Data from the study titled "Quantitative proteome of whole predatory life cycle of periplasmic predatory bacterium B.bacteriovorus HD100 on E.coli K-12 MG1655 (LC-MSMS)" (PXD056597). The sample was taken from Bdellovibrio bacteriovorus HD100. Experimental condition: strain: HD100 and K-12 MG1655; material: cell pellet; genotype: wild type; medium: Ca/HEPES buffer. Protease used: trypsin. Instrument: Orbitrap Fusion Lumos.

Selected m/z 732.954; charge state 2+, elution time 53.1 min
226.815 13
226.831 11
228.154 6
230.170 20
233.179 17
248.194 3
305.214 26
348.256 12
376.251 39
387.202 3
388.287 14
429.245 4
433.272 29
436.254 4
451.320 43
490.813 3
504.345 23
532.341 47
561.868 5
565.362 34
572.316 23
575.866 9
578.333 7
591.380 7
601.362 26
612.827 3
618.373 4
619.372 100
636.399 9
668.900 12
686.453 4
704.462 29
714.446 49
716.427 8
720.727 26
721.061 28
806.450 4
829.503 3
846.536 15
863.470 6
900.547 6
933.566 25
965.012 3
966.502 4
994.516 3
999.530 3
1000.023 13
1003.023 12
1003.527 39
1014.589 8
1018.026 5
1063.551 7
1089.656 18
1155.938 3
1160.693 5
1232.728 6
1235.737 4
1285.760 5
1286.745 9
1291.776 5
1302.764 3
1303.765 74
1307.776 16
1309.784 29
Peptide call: (tmtpro)-AGVSIPANK(tmtpro) [confident]
Chemical formula: C53[13C]14H115N13[15N]4O18; Calculated mass: 1463.8957 Da; From protein: Flagellar motor protein MotB (motB, Q6MIX5); Organism: Bdellovibrio bacteriovorus; Order not fixed by the main ion series: I5-P6
Assignments: 619.372 [b4+] | 714.446 [b5-H2O+] | 532.341 [b3+] | 451.320 [y1+] | 376.251 [b1+] | 565.362 [y2+] | 433.272 [b2+] | 601.362 [b4-H2O+] | 305.214 [intact tag] | 933.566 [y6+] | 504.345 [a3+] | 1089.656 [y8+] | 846.536 [y5+] | 348.256 [a1+] | 636.399 [y3+] | 1014.589 [b8+] | 716.427 [y4-NH3+] | 591.380 [a4+] | 900.547 [b7+] | 829.503 [b6+]